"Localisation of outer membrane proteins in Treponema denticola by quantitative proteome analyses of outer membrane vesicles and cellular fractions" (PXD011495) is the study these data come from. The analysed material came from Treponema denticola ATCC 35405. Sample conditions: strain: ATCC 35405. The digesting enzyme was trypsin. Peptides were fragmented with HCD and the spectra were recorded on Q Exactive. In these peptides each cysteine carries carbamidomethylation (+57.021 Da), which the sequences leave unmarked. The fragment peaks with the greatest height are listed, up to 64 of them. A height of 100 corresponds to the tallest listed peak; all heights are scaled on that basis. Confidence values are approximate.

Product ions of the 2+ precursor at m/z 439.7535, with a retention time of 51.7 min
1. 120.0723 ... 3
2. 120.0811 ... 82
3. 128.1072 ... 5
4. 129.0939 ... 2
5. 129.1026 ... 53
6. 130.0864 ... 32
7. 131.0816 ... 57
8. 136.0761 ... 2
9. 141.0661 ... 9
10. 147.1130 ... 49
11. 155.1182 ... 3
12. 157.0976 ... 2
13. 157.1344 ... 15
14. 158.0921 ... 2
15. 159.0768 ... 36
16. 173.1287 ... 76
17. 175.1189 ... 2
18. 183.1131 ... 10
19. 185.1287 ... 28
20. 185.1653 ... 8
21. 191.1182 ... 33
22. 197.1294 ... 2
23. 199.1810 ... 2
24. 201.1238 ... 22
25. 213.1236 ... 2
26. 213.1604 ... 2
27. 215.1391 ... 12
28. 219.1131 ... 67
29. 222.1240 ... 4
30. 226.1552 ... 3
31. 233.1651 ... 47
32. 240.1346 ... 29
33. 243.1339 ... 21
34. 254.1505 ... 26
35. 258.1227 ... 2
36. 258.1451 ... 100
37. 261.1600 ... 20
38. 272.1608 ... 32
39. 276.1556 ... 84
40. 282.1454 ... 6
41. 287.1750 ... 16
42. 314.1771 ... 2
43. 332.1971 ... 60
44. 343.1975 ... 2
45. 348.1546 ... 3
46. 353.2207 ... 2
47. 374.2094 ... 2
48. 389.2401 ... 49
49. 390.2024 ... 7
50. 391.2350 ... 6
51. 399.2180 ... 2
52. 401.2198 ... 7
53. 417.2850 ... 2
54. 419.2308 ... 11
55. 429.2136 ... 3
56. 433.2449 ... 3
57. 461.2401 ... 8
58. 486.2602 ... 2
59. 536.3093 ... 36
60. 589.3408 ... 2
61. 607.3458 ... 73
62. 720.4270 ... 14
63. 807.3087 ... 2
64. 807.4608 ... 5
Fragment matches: 147.1130 -> y1; 276.1556 -> y2; 389.2401 -> y3; 536.3093 -> y4; 607.3458 -> y5; 720.4270 -> y6; 807.4608 -> y7; 159.0768 -> b2; 272.1608 -> b3; 343.1975 -> b4; 129.1026 -> y1-H2O; 130.0864 -> y1-NH3; 258.1451 -> y2-H2O; 589.3408 -> y5-H2O; 141.0661 -> b2-H2O; 254.1505 -> b3-H2O; 131.0816 -> a2; 157.1344 -> internal IA-CO; 173.1287 -> internal SI-CO; 183.1131 -> internal SI-H2O; 185.1287 -> internal IA; 191.1182 -> internal AF-CO; 201.1238 -> internal SI; 215.1391 -> internal IE-CO; 219.1131 -> internal AF; 233.1651 -> internal FI-CO; 243.1339 -> internal IE; 261.1600 -> internal FI; 332.1971 -> internal IAF; 390.2024 -> internal FIE; 419.2308 -> internal SIAF; 461.2401 -> internal AFIE; 120.0811 -> immonium F
Best candidate: ASIAFIEK
Conf.: confident
Modified residues: none; Share of listed intensity explained: 90%; Backbone bonds with an ion: 7 of 7; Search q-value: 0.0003; Observed mass: 877.492 Da